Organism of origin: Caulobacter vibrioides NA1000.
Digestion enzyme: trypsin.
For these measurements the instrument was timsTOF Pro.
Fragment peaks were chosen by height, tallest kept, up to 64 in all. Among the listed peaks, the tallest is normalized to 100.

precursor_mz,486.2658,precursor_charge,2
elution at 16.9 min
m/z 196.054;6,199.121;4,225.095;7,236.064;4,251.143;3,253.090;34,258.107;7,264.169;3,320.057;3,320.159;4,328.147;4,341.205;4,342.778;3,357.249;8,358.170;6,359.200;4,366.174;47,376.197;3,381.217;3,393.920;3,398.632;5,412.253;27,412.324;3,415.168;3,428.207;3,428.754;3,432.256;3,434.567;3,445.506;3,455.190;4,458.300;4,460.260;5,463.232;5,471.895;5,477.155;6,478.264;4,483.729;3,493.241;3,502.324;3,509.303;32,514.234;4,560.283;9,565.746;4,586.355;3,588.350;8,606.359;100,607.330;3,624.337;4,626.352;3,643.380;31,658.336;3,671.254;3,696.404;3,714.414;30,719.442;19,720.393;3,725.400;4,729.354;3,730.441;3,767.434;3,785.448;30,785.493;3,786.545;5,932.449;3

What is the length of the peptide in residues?
The peptide is 9 residues long.

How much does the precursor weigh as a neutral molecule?
Take the m/z, subtract 1.00728, multiply what remains by 2, and you get 970.517 Da.

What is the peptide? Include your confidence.
DHLPPPPAK (99%)

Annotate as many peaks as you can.
412.253 y4 | 509.303 y5 | 606.359 y6 | 719.442 y7 | 428.754 y8++ | 253.090 b2 | 366.174 b3 | 463.232 b4 | 560.283 b5 | 225.095 a2

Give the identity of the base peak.
Peak m/z 606.359 -> y6: the last 6 residues (PPPPAK), charge 1+.

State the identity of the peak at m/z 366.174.
m/z 366.174 is assigned as b3, that is, the first 3 residues (DHL), charge 1+.

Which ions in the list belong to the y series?
y4, y5, y6, y7 and y8.

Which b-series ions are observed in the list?
b2, b3, b4 and b5.